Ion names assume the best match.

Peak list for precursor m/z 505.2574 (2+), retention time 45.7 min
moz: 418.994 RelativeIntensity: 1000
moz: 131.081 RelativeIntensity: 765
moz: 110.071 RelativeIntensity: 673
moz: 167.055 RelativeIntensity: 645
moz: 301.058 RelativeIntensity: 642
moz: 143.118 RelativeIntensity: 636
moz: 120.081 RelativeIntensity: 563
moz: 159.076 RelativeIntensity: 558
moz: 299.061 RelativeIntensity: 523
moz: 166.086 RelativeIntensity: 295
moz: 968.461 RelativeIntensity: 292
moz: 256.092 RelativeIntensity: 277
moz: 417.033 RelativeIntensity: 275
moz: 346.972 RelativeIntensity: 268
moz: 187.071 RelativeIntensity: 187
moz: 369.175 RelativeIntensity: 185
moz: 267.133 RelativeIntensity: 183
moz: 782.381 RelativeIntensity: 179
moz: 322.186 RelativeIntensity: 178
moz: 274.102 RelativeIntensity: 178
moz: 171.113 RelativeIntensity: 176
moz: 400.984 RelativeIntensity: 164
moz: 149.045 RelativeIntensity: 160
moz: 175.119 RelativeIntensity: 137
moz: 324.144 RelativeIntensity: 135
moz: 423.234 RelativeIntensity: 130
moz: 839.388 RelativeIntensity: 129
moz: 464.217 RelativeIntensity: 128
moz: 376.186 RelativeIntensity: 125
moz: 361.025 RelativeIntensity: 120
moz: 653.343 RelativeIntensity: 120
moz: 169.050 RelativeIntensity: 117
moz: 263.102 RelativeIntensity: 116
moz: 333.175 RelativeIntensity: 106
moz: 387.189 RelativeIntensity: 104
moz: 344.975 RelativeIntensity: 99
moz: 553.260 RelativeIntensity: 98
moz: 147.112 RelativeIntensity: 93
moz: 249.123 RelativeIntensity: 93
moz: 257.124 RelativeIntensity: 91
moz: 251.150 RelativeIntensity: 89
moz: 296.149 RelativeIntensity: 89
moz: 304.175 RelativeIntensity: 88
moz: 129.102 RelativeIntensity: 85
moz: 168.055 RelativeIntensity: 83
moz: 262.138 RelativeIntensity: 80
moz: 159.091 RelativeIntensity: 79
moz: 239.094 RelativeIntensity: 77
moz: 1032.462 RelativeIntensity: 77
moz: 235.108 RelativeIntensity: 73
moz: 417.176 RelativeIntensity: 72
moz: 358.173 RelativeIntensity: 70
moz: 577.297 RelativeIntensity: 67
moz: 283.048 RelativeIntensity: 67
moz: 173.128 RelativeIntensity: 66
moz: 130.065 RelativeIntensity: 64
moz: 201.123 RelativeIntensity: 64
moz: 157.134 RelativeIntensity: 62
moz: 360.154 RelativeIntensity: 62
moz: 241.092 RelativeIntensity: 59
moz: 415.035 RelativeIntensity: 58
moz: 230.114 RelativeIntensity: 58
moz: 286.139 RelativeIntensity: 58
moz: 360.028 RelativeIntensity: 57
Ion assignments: y1 147.112 | y2 262.138 | y3 333.175 | y4 464.217 | y5 577.297 | y7 839.388 | b2 171.113 | b3 286.139 | y1-18 129.102 | a2 143.118 | imm. F 120.081
Matches:
1) GIDFLMADK (prob. 95%)
PTMs: none
Molecular formula: C45H72N10O14S
Calculated mass: 1008.4950 Da
Intensity explained: 17%
Observed mass: 1008.500 Da
Specificity: one end was not made by the enzyme
Order taken from the database: G1-I2

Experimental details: Digested with trypsin. Acquisition details: instrument Q Exactive, fragmentation HCD.